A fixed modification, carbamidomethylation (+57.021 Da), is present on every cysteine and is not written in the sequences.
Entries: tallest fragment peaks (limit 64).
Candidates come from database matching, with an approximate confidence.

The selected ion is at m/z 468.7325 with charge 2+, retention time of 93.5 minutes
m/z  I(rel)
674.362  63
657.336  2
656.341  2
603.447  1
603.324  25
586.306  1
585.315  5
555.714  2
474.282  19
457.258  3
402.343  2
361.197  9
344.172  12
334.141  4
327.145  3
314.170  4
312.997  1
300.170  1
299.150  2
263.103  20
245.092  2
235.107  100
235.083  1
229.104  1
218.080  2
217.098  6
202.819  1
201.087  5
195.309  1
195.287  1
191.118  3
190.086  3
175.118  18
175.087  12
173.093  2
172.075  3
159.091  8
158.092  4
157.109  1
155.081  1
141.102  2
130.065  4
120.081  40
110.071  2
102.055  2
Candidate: DFAELWR
ID confidence: 99%
Alternative assignments: nothing close
Mods: none
Calculated monoisotopic mass: 935.4501 Da
Share of listed intensity explained: 86%
Cleavages seen: 5 of 6
From protein: Poly(3-hydroxybutyrate) polymerase (phaC1, Q1LNN7)
Observed mass: 935.450 Da
Order not shown by the fragments: D1-F2
Peak identities:
ion	m/z
immonium E	102.055
immonium F	120.081
y1-H2O+	157.109
y1-NH3+	158.092
immonium W	159.091
int. AE-CO	173.093
y1+	175.118
int. AE	201.087
a2+	235.107
b2-H2O+	245.092
b2+	263.103
int. LW	300.170
int. AEL	314.170
b3+	334.141
y2-NH3+	344.172
y2+	361.197
y3-NH3+	457.258
y3+	474.282
y4-H2O+	585.315
y4+	603.324
y5-NH3+	657.336
y5+	674.362

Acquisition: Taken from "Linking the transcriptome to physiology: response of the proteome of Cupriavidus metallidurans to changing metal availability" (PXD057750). The biological material was derived from Cupriavidus metallidurans CH34. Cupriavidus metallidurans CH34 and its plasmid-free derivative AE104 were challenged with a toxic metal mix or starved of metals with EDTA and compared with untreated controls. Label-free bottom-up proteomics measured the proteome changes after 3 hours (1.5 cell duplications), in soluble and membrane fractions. Enzyme: trypsin. Spectra were acquired by HCD fragmentation; the instrument was Orbitrap Exploris 480.